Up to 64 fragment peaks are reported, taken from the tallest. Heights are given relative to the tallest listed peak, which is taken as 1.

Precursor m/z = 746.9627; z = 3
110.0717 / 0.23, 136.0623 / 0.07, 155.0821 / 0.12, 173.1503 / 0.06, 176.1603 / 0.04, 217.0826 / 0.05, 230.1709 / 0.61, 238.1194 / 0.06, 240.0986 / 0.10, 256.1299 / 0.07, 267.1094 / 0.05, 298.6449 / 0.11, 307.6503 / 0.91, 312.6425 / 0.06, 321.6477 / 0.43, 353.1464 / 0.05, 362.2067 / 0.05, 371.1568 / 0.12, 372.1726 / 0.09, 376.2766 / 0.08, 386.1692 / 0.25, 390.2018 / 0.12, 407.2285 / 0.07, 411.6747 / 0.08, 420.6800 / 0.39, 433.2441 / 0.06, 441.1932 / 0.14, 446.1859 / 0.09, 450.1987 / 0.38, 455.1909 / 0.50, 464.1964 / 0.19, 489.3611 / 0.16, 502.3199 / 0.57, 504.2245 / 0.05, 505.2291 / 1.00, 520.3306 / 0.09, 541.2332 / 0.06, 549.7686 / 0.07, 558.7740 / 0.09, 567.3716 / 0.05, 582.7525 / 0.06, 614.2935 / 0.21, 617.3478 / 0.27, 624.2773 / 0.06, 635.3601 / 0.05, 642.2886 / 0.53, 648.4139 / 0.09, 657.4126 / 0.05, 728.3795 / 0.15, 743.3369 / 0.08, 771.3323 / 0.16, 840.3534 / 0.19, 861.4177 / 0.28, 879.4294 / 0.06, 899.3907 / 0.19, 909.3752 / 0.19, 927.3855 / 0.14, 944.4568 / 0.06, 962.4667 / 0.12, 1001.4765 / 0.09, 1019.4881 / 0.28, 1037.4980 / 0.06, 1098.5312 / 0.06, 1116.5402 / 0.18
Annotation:
110.0717	H immonium
155.0821	int PG
217.0826	int TD
230.1709	tag ion
238.1194	int PGT-H2O
256.1299	int PGT
267.1094	int HE
312.6425	b3-H2O++
321.6477	b3++
362.2067	a1
371.1568	int PGTD
386.1692	b4++
390.2018	b1
420.6800	b5-H3PO4++
464.1964	b6-H3PO4++
502.3199	y3-H3PO4
505.2291	b2
541.2332	b8-H3PO4++
558.7740	y9-H3PO4++
614.2935	a3
617.3478	y4-H3PO4
624.2773	b3-H2O
642.2886	b3
743.3369	a4
771.3323	b4
840.3534	b5-H3PO4
861.4177	y6-H3PO4
927.3855	b6-H3PO4
962.4667	y7-H3PO4
1019.4881	y8-H3PO4
1116.5402	y9-H3PO4
Potential peptides: {"[TMT6plex]-C[Carbamidomethyl]DHES[Phospho]SPGTDEDK[TMT6plex]S[Phospho]G": "70%", "[TMT6plex]-C[Carbamidomethyl]DHESS[Phospho]PGTDEDK[TMT6plex]S[Phospho]G": "15%", "[TMT6plex]-C[Carbamidomethyl]DHES[Phospho]SPGT[Phospho]DEDK[TMT6plex]SG": "10%"}
These differ only in where the modification sits.
Source protein: Peptidyl-prolyl cis-trans isomerase G (Ppig, A2AR02)
Location: 738-752
Neutral mass: 2237.866 Da

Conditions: The origin of the sample is Mus musculus.